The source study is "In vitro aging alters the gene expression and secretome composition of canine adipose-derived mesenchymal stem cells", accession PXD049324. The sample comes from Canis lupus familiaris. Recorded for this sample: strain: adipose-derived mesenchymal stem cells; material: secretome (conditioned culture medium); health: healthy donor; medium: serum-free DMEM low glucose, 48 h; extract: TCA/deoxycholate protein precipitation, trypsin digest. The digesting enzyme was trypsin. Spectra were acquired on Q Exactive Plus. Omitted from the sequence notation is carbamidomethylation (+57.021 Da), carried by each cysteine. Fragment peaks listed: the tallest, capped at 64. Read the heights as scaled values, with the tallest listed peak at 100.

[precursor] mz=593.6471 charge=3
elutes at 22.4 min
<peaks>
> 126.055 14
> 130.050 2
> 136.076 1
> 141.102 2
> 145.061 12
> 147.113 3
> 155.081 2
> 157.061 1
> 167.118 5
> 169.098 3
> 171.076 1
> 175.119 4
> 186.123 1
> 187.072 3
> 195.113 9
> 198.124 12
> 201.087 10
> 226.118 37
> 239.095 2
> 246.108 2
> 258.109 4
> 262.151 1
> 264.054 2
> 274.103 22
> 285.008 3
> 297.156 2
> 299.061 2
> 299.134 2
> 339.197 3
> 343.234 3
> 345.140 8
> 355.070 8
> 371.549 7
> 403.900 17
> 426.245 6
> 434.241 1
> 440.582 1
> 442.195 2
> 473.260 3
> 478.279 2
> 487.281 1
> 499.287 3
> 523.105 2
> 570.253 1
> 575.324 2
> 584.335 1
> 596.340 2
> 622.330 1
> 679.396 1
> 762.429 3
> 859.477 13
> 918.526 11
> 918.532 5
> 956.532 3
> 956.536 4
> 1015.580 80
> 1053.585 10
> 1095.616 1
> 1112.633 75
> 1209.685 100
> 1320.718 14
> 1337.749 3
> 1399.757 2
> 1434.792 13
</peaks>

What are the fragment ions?
y1 at 175.119, y4 at 426.245, y6 at 679.396, y9 at 918.526, y10 at 1015.580, y11 at 1112.633, y12 at 1209.685, y13 at 1337.749, y14 at 1434.792, b2 at 145.061, b3 at 274.103, b4 at 345.140, b5 at 442.195, b6 at 570.253, y13-NH3 at 1320.718, a3 at 246.108, internal AP-CO at 141.102, internal PG at 155.081, internal PP-CO at 167.118, internal AP at 169.098, internal GE at 187.072, internal PP at 195.113, internal PQ-CO at 198.124, internal EA at 201.087, internal PQ at 226.118, internal GEA at 258.109, internal APQ at 297.156, internal PPPAA at 434.241

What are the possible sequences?
SGEAPQPPPPAAPRPPGR
Match confidence: confident, 99%